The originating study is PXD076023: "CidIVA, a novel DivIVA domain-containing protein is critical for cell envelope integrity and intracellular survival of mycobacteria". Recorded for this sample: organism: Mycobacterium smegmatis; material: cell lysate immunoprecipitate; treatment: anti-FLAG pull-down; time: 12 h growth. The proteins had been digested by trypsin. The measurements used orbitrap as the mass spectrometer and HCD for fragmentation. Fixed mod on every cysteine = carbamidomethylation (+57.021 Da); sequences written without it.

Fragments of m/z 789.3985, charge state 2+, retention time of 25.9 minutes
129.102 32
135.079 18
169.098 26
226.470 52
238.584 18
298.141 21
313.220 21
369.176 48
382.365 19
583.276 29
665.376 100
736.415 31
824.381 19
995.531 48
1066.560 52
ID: [Acetyl]-TAPAEASTAAPGAPAPR
Estimated confidence: probable, 90%
Modifications: acetylation on the N-terminus
Chemical formula: C67H108N20O24
Calculated mass: 1576.7845 Da
Precursor error: -1.3 ppm
Intensity explained: 70%
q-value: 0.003
Observed mass: 1576.782 Da
Order not shown by the fragments: T1-E5, S7-A9, P11-R17
Peak labels: 665.376 -> y7, 1066.560 -> y12, 369.176 -> internal APAE, 995.531 -> y11, 736.415 -> y8, 583.276 -> b6, 169.098 -> internal AP, 298.141 -> internal PAE, 824.381 -> b9-H2O